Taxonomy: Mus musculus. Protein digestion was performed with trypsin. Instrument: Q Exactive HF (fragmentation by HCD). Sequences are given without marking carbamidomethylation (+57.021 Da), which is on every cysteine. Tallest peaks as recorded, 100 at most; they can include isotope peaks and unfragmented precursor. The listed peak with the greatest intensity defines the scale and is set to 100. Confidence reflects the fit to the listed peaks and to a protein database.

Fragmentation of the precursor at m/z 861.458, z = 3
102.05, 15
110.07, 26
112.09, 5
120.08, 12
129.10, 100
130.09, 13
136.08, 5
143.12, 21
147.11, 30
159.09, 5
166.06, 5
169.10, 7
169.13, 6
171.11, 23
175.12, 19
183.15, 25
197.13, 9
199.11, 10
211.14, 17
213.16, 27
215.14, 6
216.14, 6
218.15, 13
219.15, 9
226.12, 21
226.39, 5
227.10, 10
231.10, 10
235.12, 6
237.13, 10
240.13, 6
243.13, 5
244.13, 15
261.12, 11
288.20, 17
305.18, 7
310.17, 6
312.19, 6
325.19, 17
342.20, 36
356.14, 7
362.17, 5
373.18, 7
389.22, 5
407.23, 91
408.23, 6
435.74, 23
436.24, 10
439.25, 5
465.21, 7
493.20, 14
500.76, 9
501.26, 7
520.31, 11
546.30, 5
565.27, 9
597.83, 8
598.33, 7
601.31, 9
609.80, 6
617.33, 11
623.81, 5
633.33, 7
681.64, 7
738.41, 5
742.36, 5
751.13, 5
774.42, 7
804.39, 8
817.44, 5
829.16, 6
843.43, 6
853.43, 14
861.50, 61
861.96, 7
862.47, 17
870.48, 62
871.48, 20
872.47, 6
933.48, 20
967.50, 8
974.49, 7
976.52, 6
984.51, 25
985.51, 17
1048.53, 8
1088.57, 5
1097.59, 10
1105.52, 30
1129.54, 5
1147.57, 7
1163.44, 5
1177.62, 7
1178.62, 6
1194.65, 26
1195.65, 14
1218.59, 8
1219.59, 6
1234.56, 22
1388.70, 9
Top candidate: VAPEEHPTLLTEAPLNPK[Formyl]ANREK
P(correct): 40%
Observed mass: 2581.352 Da
Peak identities: 129.10 y1-H2O; 870.48 y7; 147.11 y1; 1194.65 y10; 110.07 immonium H; 984.51 y8; 435.74 y7++; 171.11 b2; 143.12 a2; 871.48 y7 iso1; 325.19 internal PLN; 985.51 y8 iso1; 102.05 immonium E; 1195.65 y10 iso1; 493.20 internal PEEH; 130.09 y1-NH3; 617.33 y5; 1097.59 y9; 436.24 y7++ iso1; 1388.70 b13; 967.50 y8-NH3; 597.83 y10++; 465.21 internal EHPT; 598.33 y10++ iso1; 974.49 b9; 1177.62 y10-NH3; 356.14 internal PEE; 872.47 y7 iso2; 1178.62 y10-NH3 iso1; 312.19 internal PTL; 112.09 immonium R-NH3; 546.30 y4